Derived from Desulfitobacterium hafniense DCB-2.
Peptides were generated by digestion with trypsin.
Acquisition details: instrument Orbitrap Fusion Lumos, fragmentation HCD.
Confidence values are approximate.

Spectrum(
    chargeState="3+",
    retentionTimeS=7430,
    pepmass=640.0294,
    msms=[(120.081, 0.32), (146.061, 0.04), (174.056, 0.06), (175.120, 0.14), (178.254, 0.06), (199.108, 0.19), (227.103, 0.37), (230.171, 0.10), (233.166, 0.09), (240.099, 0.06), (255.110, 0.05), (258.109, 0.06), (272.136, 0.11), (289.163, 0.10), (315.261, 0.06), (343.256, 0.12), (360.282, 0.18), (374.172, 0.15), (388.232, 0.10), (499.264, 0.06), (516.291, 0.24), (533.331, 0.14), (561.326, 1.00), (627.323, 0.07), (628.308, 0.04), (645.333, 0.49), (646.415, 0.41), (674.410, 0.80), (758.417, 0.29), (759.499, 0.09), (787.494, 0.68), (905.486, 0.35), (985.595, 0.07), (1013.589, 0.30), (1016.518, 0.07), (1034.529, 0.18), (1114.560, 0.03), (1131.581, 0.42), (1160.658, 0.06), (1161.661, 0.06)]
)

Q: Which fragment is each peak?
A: y1+ +R 175.120 | y2+ +N 289.163 | y3+ +V 388.232 | y4+ +Q 516.291 | y5+ +E 645.333 | y6+ +I 758.417 | y7+ +F 905.486 | y8+ +E 1034.529 | y9+ +P 1131.581 | b1+ +(+229.16)-I 343.256 | b2+ +W(+31.99) 561.326 | b3+ +I 674.410 | b4+ +L 787.494 | b6+ +PE 1013.589 | b7+ +F 1160.658 | y2-NH3+ 272.136 | y4-NH3+ 499.264 | y5-H2O+ 627.323 | y5-NH3+ 628.308 | y8-H2O+ 1016.518 | y9-NH3+ 1114.560 | a1+ 315.261 | a2+ 533.331 | a3+ 646.415 | a4+ 759.499 | a6+ 985.595 | internal PE-CO 199.108 | internal PE 227.103 | internal EQ-H2O 240.099 | internal EQ 258.109 | internal PEF 374.172 | Imm-F 120.081 | tag ion 230.171 | b7+ iso1 1161.661

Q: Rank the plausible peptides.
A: (+229.16)-IW(+31.99)ILPEFIEQVNR [90%]

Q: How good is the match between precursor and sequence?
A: The expected m/z is 640.0260, making the error +5.3 ppm.

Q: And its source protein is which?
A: Uncharacterized protein (Dhaf_0837, B8FX14), residues 129 to 141.